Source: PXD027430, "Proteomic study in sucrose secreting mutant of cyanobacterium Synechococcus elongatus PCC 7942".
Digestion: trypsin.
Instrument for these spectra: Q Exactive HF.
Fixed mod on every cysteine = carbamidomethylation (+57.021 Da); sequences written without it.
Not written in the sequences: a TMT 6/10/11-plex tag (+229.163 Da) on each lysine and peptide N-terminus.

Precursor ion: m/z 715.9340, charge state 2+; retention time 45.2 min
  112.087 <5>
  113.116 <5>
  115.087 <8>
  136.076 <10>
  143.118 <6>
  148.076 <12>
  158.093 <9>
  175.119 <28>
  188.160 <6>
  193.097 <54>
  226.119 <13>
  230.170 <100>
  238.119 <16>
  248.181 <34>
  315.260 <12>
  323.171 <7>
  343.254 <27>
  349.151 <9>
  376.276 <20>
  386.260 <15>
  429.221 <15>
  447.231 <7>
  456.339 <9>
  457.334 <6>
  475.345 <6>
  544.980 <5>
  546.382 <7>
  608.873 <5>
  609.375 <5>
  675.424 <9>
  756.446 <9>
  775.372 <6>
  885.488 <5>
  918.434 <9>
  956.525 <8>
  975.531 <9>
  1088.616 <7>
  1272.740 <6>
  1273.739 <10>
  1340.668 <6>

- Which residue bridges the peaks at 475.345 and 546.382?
  A gap of 71.037 fits alanine (A), residue mass 71.037.

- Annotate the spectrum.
  y1 376.276, y2 475.345, y3 546.382, y4 675.424, y7 975.531, y8 1088.616, b1 343.254, b2 456.339, b5 756.446, b6 885.488, b7 956.525, y2-H2O 457.334, a1 315.260, tag ion 230.170

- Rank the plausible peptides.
  1. LIGQDEAVK 99%

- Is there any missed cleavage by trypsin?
  The peptide contains none.